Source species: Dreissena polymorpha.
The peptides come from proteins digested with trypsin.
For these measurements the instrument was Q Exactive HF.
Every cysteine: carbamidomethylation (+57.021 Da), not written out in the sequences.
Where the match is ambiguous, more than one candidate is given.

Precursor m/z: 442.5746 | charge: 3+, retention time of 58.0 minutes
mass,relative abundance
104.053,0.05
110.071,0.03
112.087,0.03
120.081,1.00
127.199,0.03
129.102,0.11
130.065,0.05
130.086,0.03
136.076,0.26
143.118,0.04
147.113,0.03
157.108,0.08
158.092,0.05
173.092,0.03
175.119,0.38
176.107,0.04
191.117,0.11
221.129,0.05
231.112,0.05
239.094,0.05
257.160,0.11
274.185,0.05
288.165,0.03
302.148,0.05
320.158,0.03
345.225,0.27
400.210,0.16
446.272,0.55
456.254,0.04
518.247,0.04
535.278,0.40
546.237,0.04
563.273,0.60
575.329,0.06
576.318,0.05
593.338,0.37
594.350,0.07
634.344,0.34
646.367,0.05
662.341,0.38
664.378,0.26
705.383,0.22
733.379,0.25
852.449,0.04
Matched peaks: [(175.119, "y_1+"), (274.185, "y_2+"), (345.225, "y_3+"), (446.272, "y_4+"), (593.338, "y_5+"), (664.378, "y_6+"), (400.210, "b_3+"), (563.273, "b_4+"), (662.341, "b_5+"), (733.379, "b_6+"), (157.108, "y_1-H2O+"), (158.092, "y_1-NH3+"), (257.160, "y_2-NH3+"), (575.329, "y_5-H2O+"), (576.318, "y_5-NH3+"), (288.165, "y_5-H2O++"), (646.367, "y_6-H2O+"), (535.278, "a_4+"), (634.344, "a_5+"), (705.383, "a_6+"), (173.092, "int TA"), (320.158, "int GYV"), (112.087, "Imm-R-NH3"), (120.081, "Imm-F"), (136.076, "Imm-Y")]
Peptide: RWGYVAFTAVR (0.99)
Calculated monoisotopic mass: 1324.7040 Da
Source protein: C1q domain-containing protein (DPMN_087545, A0A9D4KSK7)
Protein positions: 90-100
Taxon: Dreissena polymorpha
Neutral mass: 1324.702 Da
Residues the ladder does not order: R1-G3